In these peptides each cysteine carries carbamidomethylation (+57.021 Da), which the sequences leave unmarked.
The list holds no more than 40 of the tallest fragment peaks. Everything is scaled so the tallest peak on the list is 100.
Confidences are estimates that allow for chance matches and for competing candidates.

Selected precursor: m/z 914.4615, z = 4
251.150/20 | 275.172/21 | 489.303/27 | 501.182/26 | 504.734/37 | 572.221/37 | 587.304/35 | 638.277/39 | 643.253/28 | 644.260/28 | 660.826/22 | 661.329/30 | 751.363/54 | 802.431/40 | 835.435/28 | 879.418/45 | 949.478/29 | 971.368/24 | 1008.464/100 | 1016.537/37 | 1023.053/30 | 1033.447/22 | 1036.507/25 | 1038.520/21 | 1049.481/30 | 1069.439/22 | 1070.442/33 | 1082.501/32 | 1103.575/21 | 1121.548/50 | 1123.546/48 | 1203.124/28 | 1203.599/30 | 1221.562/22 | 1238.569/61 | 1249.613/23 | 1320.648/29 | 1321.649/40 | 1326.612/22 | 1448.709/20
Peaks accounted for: 587.30 y6 | 802.43 y8 | 1016.54 y10 | 1103.58 y20^2 | 1203.12 y22^2 | 251.15 b2 | 638.28 b5 | 751.36 b6 | 879.42 b7 | 1008.46 b8 | 504.73 b8^2 | 1121.55 b9 | 1249.61 b10 | 1320.65 b11 | 660.83 b11^2 | 1448.71 b12 | 1038.52 y19-17^2 | 1203.60 b20-18^2 | 661.33 b11^2+i | 1321.65 b11+i
Proposed peptides: {"LHEEEIQELQAQIQEQHVQIDVDVSKPDLTAA isolated at M+1": 0.90}
Modified residues: none
Calculated mass: 3652.8220 Da
Matched intensity: 55%
Bond coverage: 12 of 31
Protein match: Vimentin (VIM, P08670)
Protein's organism: Homo sapiens
Order not fixed by the main ion series: L1-H2, I13-V22, D23-V24, S25-K26, P27-A32

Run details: The sample is from Homo sapiens. Which fragmentation method? HCD.